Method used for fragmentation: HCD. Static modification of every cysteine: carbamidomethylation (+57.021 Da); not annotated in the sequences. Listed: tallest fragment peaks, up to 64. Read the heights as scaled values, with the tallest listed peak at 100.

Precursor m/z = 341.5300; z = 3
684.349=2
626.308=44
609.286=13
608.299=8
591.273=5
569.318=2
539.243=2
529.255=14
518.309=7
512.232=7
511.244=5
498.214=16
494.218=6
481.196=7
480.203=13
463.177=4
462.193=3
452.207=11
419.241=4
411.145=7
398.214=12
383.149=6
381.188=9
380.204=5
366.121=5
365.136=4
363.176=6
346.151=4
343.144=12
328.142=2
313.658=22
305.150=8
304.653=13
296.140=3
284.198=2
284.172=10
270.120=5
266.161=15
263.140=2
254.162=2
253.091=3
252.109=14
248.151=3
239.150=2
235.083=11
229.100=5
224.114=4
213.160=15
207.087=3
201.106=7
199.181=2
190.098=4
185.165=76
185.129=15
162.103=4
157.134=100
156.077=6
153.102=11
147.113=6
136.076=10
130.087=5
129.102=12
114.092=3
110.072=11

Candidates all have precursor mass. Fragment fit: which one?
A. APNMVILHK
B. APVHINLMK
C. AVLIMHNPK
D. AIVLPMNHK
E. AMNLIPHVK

AIVLPMNHK, option D.

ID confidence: 0.90
Identified fragments: Imm-H at 110.07, y1-H2O at 129.10, y1-NH3 at 130.09, y1 at 147.11, a2 at 157.13, b2 at 185.13, internal IV-CO at 185.17, internal PM-CO at 201.11, internal IV at 213.16, internal NH-CO at 224.11, internal PM at 229.10, internal NH at 252.11, y2-H2O at 266.16, y2 at 284.17, b3 at 284.20, y5 2+ at 313.66, internal PMN at 343.14, y3-H2O at 380.20, y3-NH3 at 381.19, internal MNH at 383.15, y3 at 398.21, internal PMNH at 480.20, y4-H2O at 511.24, y4-NH3 at 512.23, y4 at 529.26, y5-NH3 at 609.29, y5 at 626.31